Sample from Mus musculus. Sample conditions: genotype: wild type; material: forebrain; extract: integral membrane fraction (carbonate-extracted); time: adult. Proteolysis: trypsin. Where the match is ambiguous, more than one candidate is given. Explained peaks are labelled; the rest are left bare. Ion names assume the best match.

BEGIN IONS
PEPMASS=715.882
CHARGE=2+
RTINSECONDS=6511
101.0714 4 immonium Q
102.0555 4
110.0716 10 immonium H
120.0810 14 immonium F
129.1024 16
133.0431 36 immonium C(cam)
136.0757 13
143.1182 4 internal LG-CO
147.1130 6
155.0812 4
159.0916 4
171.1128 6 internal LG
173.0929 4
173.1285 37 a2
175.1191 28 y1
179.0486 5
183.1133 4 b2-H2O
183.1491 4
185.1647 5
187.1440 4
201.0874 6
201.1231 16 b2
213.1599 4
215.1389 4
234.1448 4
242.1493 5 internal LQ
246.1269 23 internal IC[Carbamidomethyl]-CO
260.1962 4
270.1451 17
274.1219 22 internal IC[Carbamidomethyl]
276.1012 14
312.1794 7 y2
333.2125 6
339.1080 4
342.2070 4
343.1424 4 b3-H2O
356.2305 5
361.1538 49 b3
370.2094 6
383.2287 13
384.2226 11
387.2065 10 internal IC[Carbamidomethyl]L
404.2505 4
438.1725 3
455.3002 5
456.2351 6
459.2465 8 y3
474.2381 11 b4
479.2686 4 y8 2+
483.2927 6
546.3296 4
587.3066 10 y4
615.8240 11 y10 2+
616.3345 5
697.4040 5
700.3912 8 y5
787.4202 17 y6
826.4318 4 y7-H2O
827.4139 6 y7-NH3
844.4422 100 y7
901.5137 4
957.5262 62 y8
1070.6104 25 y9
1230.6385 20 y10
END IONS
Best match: SIC[Carbamidomethyl]LLGSLQFHR
Match confidence: very strong
Mods: carbamidomethylation on C3
Chemical formula: C63H103N19O17S
Explained intensity: 73%
Bond coverage: 10 of 11
Taxon: Mus musculus
Neutral mass: 1429.749 Da
Order not shown by the fragments: S1-I2